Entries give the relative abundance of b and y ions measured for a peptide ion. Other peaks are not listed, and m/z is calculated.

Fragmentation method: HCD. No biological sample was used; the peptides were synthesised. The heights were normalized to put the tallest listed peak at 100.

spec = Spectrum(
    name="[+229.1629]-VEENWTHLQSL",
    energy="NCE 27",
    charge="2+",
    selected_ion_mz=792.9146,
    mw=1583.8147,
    data={110.071: (10, "immonium H"), 347.193: (6, "y3"), 460.277: (3, "y4"), 563.280: (61, "b7^2+"), 597.336: (13, "y5"), 619.822: (58, "b8^2+"), 683.851: (100, "b9^2+"), 698.383: (3, "y6"), 701.367: (3, "b4"), 727.367: (42, "b10^2+"), 887.446: (6, "b5"), 988.494: (23, "b6"), 1125.553: (13, "b7"), 1238.637: (10, "b8")}
)

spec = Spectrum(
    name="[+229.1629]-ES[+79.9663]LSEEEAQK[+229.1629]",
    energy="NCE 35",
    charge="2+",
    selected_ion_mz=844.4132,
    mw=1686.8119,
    data={359.213: (100, "b1"), 376.276: (100, "y1"), 504.334: (52, "y2"), 526.211: (16, "b2"), 575.371: (72, "y3"), 639.295: (5, "b3"), 704.414: (44, "y4"), 833.457: (37, "y5"), 855.370: (4, "b5"), 962.499: (20, "y6"), 984.412: (5, "b6"), 1049.531: (51, "y7"), 1113.455: (7, "b7"), 1162.615: (33, "y8"), 1184.492: (6, "b8"), 1312.551: (4, "b9")}
)

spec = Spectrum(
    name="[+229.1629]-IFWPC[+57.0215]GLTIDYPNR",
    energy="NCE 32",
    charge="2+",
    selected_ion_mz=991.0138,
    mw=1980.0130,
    data={175.119: (3, "y1"), 343.254: (15, "b1"), 386.215: (4, "y3"), 490.323: (19, "b2"), 549.278: (38, "y4"), 653.316: (2, "y11^2+"), 664.305: (1, "y5"), 676.402: (18, "b3"), 878.437: (2, "y7"), 933.485: (1, "b5"), 991.521: (100, "y8"), 1048.542: (2, "y9"), 1103.591: (3, "b7"), 1204.639: (2, "b8"), 1208.573: (2, "y10"), 1305.626: (24, "y11"), 1432.750: (13, "b10"), 1491.705: (6, "y12"), 1595.813: (1, "b11"), 1638.773: (8, "y13")}
)

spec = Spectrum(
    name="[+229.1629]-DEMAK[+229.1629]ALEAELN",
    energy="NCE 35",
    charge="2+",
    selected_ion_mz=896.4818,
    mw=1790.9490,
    data={133.061: (18, "y1"), 246.145: (13, "y2"), 345.197: (46, "b1"), 474.240: (31, "b2"), 552.810: (54, "b6^2+"), 605.280: (16, "b3"), 609.352: (49, "b7^2+"), 659.866: (20, "y10^2+"), 673.873: (100, "b8^2+"), 676.317: (13, "b4"), 709.392: (53, "b9^2+"), 773.913: (97, "b10^2+"), 830.455: (22, "b11^2+"), 1033.575: (6, "b5"), 1104.612: (4, "b6"), 1116.646: (1, "y8"), 1187.683: (2, "y9"), 1217.696: (3, "b7"), 1318.724: (2, "y10"), 1346.739: (3, "b8"), 1417.776: (1, "b9"), 1546.819: (1, "b10")}
)

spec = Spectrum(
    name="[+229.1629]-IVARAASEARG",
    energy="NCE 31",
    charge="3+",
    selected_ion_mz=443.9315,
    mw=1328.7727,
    data={232.140: (1, "y2"), 260.130: (2, "y5^2+"), 295.648: (2, "y6^2+"), 303.178: (65, "y3"), 335.234: (29, "b4^2+"), 343.254: (11, "b1"), 370.753: (3, "b5^2+"), 406.271: (4, "b6^2+"), 409.217: (2, "y8^2+"), 432.220: (7, "y4"), 442.323: (20, "b2"), 449.787: (10, "b7^2+"), 494.270: (13, "y10^2+"), 513.360: (11, "b3"), 514.309: (100, "b8^2+"), 519.252: (30, "y5"), 549.827: (21, "b9^2+"), 590.289: (18, "y6"), 661.326: (22, "y7")}
)

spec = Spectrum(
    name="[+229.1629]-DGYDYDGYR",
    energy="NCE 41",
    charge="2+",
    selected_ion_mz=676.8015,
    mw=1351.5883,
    data={175.119: (51, "y1"), 338.182: (4, "y2"), 345.197: (21, "b1"), 395.204: (100, "y3"), 402.219: (10, "b2"), 510.231: (3, "y4"), 565.282: (13, "b3"), 673.294: (27, "y5"), 680.309: (59, "b4"), 788.321: (2, "y6"), 843.372: (6, "b5"), 958.399: (20, "b6"), 1008.406: (20, "y8"), 1015.421: (10, "b7")}
)

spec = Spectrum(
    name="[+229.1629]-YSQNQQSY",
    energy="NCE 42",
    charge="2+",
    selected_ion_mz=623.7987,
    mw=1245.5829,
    data={182.081: (48, "y1"), 269.113: (19, "y2"), 393.234: (65, "b1"), 480.266: (87, "b2"), 608.324: (100, "b3"), 722.367: (72, "b4"), 850.426: (28, "b5"), 978.484: (4, "b6")}
)

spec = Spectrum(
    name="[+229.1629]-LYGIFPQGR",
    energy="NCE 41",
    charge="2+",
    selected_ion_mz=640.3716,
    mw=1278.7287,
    data={175.119: (60, "y1"), 232.140: (17, "y2"), 343.254: (65, "b1"), 457.252: (46, "y4"), 506.318: (34, "b2"), 563.339: (100, "b3"), 604.320: (21, "y5"), 676.423: (87, "b4"), 717.404: (7, "y6"), 774.426: (31, "y7"), 823.492: (42, "b5"), 937.489: (43, "y8")}
)

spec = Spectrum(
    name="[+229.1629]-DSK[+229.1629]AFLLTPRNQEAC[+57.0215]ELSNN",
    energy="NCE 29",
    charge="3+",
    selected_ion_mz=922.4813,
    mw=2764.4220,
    data={133.061: (22, "y1"), 247.104: (28, "y2"), 334.136: (19, "y3"), 345.197: (19, "b1"), 395.247: (3, "b3^2+"), 430.766: (9, "b4^2+"), 504.300: (29, "b5^2+"), 560.842: (42, "b6^2+"), 617.384: (52, "b7^2+"), 667.908: (30, "b8^2+"), 851.506: (9, "b11^2+"), 915.536: (10, "b12^2+"), 980.057: (30, "b13^2+"), 1015.575: (22, "b14^2+"), 1095.591: (19, "b15^2+"), 1120.677: (9, "b6"), 1160.112: (100, "b16^2+"), 1216.654: (32, "b17^2+"), 1233.761: (4, "b7"), 1260.170: (19, "b18^2+"), 1317.192: (6, "b19^2+"), 1431.628: (6, "y12")}
)

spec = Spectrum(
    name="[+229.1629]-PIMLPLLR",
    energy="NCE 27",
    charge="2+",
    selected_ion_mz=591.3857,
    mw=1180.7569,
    data={175.119: (100, "y1"), 288.203: (5, "y2"), 440.307: (21, "b2"), 498.340: (13, "y4"), 571.348: (20, "b3"), 611.424: (14, "y5"), 684.432: (61, "b4"), 742.464: (17, "y6"), 894.568: (37, "b6"), 1007.652: (44, "b7")}
)

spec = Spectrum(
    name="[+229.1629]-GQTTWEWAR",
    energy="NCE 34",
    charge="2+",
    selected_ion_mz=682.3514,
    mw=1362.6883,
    data={175.119: (57, "y1"), 246.156: (6, "y2"), 287.192: (14, "b1"), 415.250: (11, "b2"), 432.235: (49, "y3"), 516.298: (11, "b3"), 561.278: (5, "y4"), 617.346: (35, "b4"), 747.357: (9, "y5"), 803.425: (32, "b5"), 848.405: (10, "y6"), 932.468: (100, "b6"), 949.453: (16, "y7"), 1077.511: (8, "y8"), 1118.547: (22, "b7"), 1189.584: (20, "b8")}
)